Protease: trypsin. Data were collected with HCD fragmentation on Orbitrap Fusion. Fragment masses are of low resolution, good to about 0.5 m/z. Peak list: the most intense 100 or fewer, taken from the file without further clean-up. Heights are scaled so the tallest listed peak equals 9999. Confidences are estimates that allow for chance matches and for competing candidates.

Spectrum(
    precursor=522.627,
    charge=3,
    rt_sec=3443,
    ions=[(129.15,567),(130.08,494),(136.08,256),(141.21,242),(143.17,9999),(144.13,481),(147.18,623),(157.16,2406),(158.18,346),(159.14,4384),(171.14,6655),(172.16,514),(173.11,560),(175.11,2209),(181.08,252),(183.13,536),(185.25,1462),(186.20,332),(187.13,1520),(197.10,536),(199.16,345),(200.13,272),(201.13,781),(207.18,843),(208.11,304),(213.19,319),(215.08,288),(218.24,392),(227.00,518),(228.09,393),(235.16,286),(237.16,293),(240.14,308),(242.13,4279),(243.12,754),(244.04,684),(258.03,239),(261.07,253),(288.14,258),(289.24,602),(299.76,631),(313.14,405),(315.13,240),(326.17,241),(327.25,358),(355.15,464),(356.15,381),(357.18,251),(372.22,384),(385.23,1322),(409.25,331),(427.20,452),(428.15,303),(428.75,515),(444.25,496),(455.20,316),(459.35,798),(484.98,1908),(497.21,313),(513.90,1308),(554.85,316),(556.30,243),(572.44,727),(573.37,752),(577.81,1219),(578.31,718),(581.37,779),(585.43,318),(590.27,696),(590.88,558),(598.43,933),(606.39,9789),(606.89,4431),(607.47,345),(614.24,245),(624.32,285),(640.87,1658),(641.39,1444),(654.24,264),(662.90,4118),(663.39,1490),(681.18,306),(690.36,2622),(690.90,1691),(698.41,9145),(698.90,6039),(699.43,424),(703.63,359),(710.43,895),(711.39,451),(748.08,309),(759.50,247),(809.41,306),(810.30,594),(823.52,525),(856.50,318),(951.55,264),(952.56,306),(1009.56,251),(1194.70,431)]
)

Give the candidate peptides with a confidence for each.
AVALGGEQLEGRPIR [99%]

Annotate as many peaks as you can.
y1 175.11
y2 288.14
y3 385.23
y5 598.43
y10^2 577.81
y11^2 606.39
y12^2 662.90
y13^2 698.41
b2 171.14
b3 242.13
y1-18 157.16
y5-17 581.37
y6-17 710.43
a2 143.17
y8^2 or b10^2 484.98
y6-17 M+1 711.39